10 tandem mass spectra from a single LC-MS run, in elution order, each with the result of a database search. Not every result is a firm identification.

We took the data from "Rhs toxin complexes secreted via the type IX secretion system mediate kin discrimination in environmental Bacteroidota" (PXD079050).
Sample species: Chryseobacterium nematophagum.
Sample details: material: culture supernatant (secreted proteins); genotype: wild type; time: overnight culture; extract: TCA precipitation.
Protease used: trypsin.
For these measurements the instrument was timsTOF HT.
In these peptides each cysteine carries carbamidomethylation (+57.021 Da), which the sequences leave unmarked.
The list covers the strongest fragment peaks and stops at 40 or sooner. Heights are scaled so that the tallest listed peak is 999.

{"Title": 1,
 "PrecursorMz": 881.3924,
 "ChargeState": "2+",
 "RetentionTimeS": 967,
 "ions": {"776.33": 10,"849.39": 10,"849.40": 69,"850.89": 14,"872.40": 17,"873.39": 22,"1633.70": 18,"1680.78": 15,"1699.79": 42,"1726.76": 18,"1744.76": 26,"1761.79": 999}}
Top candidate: M(ox)QQKEDDHLAQM(ox)QK (uncertain)
Peak assignments:
m/z 1761.79: prec
m/z 849.40: prec-CH4SO^2
m/z 872.40: prec-H2O^2
m/z 776.33: b6

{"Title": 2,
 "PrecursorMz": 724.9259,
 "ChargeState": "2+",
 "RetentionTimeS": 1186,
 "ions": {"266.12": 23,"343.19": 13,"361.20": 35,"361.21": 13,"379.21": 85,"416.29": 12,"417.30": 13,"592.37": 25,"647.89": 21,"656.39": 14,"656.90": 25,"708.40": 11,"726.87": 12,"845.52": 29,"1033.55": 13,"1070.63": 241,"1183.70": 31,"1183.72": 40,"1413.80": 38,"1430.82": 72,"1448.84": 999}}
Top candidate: HQIPQSVKDKLR (probable)
Peak assignments:
m/z 1448.84: prec
m/z 1070.63: y9
m/z 379.21: b3
m/z 1183.72: y10
m/z 361.20: b3-H2O
m/z 845.52: y7
m/z 592.37: y10^2
m/z 266.12: b2
m/z 647.89: y11-NH3^2
m/z 656.39: y11^2
m/z 1033.55: b9

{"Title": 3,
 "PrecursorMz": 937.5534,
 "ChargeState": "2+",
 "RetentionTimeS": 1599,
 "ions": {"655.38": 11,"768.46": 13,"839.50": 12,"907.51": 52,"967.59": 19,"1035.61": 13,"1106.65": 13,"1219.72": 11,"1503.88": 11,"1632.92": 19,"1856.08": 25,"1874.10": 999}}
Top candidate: LKENGLLAKPTHGNIIR (probable)
Peak assignments:
m/z 1874.10: prec
m/z 907.51: y8
m/z 967.59: b9
m/z 1632.92: y15
m/z 1106.65: y10
m/z 1035.61: y9
m/z 768.46: b7
m/z 839.50: b8
m/z 655.38: b6
m/z 1503.88: y14
m/z 1219.72: y11

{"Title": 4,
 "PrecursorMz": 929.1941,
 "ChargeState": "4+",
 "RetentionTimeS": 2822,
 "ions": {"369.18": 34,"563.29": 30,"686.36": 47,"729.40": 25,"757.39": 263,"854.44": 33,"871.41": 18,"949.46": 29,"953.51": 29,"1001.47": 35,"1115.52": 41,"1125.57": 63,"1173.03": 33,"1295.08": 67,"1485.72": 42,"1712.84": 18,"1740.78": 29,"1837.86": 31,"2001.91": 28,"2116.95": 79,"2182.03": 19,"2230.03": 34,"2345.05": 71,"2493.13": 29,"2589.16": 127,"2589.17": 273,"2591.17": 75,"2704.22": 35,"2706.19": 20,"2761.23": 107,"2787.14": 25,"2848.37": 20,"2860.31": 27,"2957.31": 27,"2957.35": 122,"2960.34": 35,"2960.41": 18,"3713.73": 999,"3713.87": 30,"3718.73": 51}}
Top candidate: ARGVTGSGAPVGDPFDIDYVAHEMGHQFGANHTFR (probable)
Peak assignments:
m/z 3713.73: prec
m/z 2589.17: y22
m/z 757.39: b9
m/z 2957.35: y26
m/z 2761.23: y24
m/z 2116.95: y18
m/z 2345.05: y20
m/z 1295.08: y22^2
m/z 1125.57: b13
m/z 686.36: b8
m/z 1115.52: y19^2
m/z 2704.22: y23
m/z 1001.47: y17^2
m/z 369.18: int(PVGD)
m/z 2230.03: y19
m/z 854.44: b10
m/z 1173.03: y20^2
m/z 563.29: b13^2
m/z 949.46: y8
m/z 953.51: b11
m/z 2001.91: y17
m/z 2860.31: y25
m/z 729.40: a9
m/z 1712.84: b18

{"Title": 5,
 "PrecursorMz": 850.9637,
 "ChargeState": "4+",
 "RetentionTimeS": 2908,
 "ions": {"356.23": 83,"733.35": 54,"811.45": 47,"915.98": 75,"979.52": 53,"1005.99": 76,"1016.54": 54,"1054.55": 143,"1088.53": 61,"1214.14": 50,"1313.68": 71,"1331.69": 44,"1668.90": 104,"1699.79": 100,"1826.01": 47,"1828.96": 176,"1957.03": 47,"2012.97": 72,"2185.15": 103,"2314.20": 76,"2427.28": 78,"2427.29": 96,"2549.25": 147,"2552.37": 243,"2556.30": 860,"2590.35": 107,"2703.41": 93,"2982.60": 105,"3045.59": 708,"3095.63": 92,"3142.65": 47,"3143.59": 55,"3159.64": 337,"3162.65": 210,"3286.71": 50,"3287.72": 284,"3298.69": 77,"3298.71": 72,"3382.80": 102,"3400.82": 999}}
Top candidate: IKNPSSALYLEDLKPGVYVITFTM(ox)KDNSIK (probable)
Peak assignments:
m/z 3400.82: prec
m/z 3045.59: y27
m/z 3159.64: y28
m/z 3287.72: y29
m/z 1828.96: y16
m/z 2590.35: y22
m/z 2185.15: y19
m/z 2427.29: y21
m/z 2703.41: y23
m/z 3095.63: y28-CH4SO
m/z 356.23: b3
m/z 2314.20: y20
m/z 1313.68: y11
m/z 1214.14: y21^2
m/z 3142.65: y28-NH3
m/z 1826.01: b17
m/z 1957.03: y17
m/z 1331.69: b12

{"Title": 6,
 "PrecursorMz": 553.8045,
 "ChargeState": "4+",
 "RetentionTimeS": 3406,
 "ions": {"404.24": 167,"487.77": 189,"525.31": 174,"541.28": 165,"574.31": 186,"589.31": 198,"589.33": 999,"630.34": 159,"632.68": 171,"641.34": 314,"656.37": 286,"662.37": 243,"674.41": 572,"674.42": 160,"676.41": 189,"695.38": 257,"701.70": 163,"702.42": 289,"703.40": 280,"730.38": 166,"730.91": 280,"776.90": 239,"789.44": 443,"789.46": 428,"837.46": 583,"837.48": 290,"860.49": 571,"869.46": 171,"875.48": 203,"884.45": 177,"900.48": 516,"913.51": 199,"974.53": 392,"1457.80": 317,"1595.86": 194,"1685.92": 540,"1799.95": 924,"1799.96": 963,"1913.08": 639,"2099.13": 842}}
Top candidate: IDAINNLKDLQHYLLEATK (probable)
Peak assignments:
m/z 1799.96: y15
m/z 2099.13: y18
m/z 1913.08: y16
m/z 674.41: y6
m/z 1685.92: y14
m/z 900.48: y15^2
m/z 974.53: y8
m/z 837.48: y7
m/z 487.77: y8^2
Probable second peptide in the scan: GGAGLQFVAASIANSGLK (3+, m/z 554.30): y6 589.33, y7 702.42, y8 789.44, y9 860.49

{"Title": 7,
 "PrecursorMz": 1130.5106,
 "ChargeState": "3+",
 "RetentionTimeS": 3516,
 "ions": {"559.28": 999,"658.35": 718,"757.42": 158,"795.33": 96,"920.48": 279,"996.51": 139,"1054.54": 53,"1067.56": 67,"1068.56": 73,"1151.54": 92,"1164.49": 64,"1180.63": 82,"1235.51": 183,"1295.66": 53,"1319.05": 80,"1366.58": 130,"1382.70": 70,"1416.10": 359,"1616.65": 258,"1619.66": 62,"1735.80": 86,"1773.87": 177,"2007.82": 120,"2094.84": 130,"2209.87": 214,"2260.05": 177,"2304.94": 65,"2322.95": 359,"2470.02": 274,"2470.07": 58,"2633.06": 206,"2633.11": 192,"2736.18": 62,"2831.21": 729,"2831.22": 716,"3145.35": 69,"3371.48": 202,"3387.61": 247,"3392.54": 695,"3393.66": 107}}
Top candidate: EHMMPQSTFYSNYPMYSDLFYVVPTDAR (probable)
Peak assignments:
m/z 559.28: y5
m/z 658.35: y6
m/z 2831.22: b23
m/z 1416.10: b23^2
m/z 2322.95: b19
m/z 920.48: y8
m/z 2470.02: b20
m/z 1616.65: b13
m/z 2209.87: b18
m/z 2633.11: b21
m/z 1235.51: b20^2
m/z 1773.87: y15
m/z 757.42: y7
m/z 1366.58: b22^2
m/z 2094.84: b17
m/z 2007.82: b16
m/z 1180.63: y10
m/z 1068.56: y9+i
m/z 1382.70: y12
m/z 1067.56: y9
m/z 2304.94: b19-H2O
m/z 1295.66: y11

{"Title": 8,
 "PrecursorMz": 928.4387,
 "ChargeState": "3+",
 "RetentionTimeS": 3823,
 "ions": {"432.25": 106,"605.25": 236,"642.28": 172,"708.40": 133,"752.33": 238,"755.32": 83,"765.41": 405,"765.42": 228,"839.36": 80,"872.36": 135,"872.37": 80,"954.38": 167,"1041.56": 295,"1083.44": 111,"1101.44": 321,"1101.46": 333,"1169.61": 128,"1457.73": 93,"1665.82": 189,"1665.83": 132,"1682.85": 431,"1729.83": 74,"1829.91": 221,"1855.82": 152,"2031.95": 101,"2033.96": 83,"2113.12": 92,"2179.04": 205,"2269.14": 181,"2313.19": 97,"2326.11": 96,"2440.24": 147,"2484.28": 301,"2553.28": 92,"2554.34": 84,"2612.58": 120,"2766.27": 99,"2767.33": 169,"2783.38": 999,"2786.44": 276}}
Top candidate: GVADDFFSDFPQSSNQLYGYLEGVK (secure)
Peak assignments:
m/z 1682.85: y15
m/z 765.41: y7
m/z 1101.46: b10
m/z 1041.56: y9
m/z 752.33: b7
m/z 605.25: b6
m/z 1829.91: y16
m/z 2179.04: y19
m/z 1665.82: y15-NH3
m/z 954.38: b9
m/z 1855.82: b17
m/z 708.40: y6
m/z 1169.61: y10
m/z 1083.44: b10-H2O
m/z 432.25: y4
m/z 2031.95: y18
m/z 2326.11: y20
m/z 1457.73: y13
m/z 839.36: b8

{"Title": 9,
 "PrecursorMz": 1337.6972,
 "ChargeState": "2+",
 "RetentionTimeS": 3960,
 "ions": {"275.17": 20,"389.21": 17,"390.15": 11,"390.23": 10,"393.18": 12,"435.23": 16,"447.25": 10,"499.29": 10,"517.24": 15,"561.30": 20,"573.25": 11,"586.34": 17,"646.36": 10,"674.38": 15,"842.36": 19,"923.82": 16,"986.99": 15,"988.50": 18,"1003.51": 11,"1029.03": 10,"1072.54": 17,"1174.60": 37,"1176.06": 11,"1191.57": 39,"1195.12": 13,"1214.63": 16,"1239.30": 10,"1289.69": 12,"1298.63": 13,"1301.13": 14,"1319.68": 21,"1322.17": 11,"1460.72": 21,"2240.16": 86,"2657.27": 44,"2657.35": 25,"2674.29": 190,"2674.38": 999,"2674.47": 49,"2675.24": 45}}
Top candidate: LSSFPQIVDNIGLVELDCLNATGAK (probable)
Peak assignments:
m/z 2674.38: prec
m/z 2240.16: y21
m/z 1191.57: y11
m/z 1460.72: y14
m/z 561.30: y6
m/z 275.17: y3
m/z 435.23: b4
m/z 1214.63: b11
m/z 674.38: y7
m/z 447.25: y5

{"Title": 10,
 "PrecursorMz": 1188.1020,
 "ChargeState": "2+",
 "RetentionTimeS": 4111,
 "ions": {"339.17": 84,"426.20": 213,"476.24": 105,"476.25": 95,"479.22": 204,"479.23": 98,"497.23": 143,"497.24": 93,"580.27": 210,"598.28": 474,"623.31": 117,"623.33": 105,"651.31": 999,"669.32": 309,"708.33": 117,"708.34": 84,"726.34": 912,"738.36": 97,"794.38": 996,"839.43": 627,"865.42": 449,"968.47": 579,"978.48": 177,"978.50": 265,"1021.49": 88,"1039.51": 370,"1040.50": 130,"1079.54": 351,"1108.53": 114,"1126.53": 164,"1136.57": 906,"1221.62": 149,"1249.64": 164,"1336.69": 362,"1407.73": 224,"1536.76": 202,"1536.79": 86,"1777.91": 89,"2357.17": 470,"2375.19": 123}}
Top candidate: (pyro)-QLGGSATAGLEASLGTLAGNFDSVR (secure)
Peak assignments:
m/z 651.31: b8-H2O
m/z 794.38: y7
m/z 726.34: b9
m/z 1136.57: y11
m/z 839.43: b10
m/z 968.47: b11
m/z 598.28: b7
m/z 865.42: y8
m/z 1039.51: b12
m/z 1336.69: y13
m/z 1079.54: y10
m/z 669.32: b8
m/z 978.50: y9
m/z 1407.73: y14
m/z 426.20: b5
m/z 580.27: b7-H2O
m/z 479.22: b6-H2O
m/z 1536.76: y15
m/z 1126.53: b13
m/z 1249.64: y12
m/z 1221.62: b14-H2O
m/z 497.23: b6
m/z 2375.19: prec
m/z 708.33: b9-H2O
m/z 623.31: y5
m/z 1108.53: b13-H2O
m/z 476.24: y4
m/z 1777.91: y18
m/z 1021.49: b12-H2O
m/z 339.17: b4